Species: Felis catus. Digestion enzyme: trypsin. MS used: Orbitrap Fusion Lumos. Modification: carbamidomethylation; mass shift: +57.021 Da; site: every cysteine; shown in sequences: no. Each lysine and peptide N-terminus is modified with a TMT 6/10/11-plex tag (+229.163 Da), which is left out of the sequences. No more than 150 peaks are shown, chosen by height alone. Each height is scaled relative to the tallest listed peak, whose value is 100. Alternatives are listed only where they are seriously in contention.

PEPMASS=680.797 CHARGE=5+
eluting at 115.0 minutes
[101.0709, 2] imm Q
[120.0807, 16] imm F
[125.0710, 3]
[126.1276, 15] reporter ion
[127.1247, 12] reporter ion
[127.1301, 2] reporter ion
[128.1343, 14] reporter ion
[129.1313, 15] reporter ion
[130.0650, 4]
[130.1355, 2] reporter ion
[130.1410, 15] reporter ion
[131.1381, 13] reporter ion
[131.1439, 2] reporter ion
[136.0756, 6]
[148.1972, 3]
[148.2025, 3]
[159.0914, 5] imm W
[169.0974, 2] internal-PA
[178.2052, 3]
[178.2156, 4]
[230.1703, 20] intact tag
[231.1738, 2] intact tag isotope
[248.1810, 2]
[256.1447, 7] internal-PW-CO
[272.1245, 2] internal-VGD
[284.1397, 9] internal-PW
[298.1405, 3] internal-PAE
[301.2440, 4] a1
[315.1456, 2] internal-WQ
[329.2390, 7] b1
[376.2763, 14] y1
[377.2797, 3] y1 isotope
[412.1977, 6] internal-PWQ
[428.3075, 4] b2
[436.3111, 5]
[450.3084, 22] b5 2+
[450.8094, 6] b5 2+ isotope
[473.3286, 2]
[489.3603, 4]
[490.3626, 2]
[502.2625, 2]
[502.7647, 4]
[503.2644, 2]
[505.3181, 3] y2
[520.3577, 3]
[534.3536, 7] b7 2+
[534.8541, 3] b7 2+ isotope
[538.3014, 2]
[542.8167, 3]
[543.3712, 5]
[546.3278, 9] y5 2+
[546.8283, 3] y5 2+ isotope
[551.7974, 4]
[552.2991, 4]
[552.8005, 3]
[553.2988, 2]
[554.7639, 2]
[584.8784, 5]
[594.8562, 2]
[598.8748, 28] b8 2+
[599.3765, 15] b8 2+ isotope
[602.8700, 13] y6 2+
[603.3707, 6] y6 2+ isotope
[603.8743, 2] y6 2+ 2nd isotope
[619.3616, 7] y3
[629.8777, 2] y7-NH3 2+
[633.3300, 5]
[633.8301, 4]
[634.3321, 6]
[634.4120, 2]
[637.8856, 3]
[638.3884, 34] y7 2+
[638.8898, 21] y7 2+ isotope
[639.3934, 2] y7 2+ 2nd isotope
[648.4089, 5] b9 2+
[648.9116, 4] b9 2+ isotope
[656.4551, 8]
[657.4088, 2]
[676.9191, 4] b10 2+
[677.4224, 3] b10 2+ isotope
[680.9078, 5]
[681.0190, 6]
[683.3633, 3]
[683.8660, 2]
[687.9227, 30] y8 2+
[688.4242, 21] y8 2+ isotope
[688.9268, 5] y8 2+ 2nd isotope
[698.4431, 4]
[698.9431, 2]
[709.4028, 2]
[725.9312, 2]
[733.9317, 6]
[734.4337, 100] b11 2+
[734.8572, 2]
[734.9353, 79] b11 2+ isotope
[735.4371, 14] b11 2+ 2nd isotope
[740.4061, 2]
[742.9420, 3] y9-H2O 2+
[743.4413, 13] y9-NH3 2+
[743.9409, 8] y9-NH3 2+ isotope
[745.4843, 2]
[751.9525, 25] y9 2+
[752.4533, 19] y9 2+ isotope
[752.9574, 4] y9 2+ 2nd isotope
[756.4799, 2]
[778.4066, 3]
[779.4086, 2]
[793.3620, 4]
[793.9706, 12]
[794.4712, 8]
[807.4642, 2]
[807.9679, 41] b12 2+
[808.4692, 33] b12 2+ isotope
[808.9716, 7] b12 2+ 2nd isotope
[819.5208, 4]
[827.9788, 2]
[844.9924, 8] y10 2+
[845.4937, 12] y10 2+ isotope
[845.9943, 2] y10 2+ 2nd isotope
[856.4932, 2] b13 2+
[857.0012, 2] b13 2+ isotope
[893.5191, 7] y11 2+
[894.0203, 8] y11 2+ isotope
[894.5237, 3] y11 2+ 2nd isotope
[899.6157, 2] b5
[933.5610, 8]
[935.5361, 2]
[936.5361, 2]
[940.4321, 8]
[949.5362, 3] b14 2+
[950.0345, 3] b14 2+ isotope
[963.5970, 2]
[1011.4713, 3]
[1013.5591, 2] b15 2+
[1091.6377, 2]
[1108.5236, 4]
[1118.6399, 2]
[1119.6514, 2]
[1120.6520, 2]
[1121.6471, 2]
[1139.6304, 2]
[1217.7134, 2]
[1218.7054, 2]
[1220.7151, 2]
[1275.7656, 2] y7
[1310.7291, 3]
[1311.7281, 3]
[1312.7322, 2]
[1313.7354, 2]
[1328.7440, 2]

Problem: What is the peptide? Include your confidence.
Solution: VVGGKPAEVGDFPWQVAIKDNEK
Certainty: high

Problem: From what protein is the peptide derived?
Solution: Acrosin (CFI, A0ABI7ZBP8), residues 376 to 398.

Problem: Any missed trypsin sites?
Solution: It contains 1, located after K19.

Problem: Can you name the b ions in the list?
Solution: b1, b2, b5, b7, b8, b9, b10, b11, b12, b13, b14 and b15.

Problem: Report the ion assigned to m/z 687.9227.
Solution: At m/z 687.9227: y8 2+, corresponding to the last 8 residues (VAIKDNEK), charge 2+.